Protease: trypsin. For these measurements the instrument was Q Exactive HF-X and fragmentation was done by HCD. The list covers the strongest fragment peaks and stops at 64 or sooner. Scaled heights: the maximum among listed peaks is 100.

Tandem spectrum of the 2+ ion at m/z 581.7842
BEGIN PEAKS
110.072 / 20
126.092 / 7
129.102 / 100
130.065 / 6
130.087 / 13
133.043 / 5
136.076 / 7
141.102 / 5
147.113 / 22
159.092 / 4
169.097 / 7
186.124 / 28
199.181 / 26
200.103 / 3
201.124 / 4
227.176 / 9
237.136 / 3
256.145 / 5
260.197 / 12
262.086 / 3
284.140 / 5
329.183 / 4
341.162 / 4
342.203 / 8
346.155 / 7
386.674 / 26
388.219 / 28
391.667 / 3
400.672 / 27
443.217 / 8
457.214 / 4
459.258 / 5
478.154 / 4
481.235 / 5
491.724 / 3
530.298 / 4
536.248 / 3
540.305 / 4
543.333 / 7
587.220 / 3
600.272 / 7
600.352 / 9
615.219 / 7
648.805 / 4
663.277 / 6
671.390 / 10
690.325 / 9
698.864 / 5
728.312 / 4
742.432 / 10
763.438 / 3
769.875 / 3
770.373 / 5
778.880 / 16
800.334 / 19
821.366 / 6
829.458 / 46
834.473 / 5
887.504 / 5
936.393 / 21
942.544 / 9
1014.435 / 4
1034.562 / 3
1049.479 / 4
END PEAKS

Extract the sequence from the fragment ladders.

The precursor has m/z 581.7842 and charge 2+, which gives a neutral mass of 1161.554 Da.

Here is the y series, read from the C-terminus and starting from water plus a proton (19.018):
y1 147.113: +128.095 = K
y? 388.219: +241.106 = residues left unassigned
y? 459.258: +71.039 = A
y? 530.298: +71.040 = A
y? 690.325: +160.027 = C(+57.02)
y? 821.366: +131.041 = M
y? 936.393: +115.027 = D
y? 1049.479: +113.086 = L/I
Mass difference, last y ion to MH+: 113.08 = L/I

We read the b series from the N-terminus, starting from a proton (1.007):
b2 227.176: +226.169 = tentatively L/I + L/I
b3 342.203: +115.027 = D

What the steps support is LLDMC[Carbamidomethyl]AA<241.106>K; they leave the rest open. L = Leu or Ile.

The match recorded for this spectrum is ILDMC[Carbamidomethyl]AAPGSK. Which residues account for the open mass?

PGS weighs 241.106, for the gap of 241.106.
The whole peptide comes to 1161.552 Da, against 1161.554 measured.

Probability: 99%
Assignments: 147.113 = y1, 388.219 = y4, 459.258 = y5, 530.298 = y6, 690.325 = y7, 821.366 = y8, 936.393 = y9, 1049.479 = y10, 227.176 = b2, 342.203 = b3, 129.102 = y1-H2O, 130.087 = y1-NH3, 199.181 = a2, 133.043 = C(cam) immonium
Another precursor seems to contribute: GKC[Carbamidomethyl]TTDHISAAGPWLK/3 at m/z 581.30, with 186.124 = b2, 260.197 = y2, 346.155 = b3, 543.333 = y4, 600.352 = y5, 663.277 = b6, 671.390 = y6, 800.334 = b7, 829.458 = y8, 942.544 = y9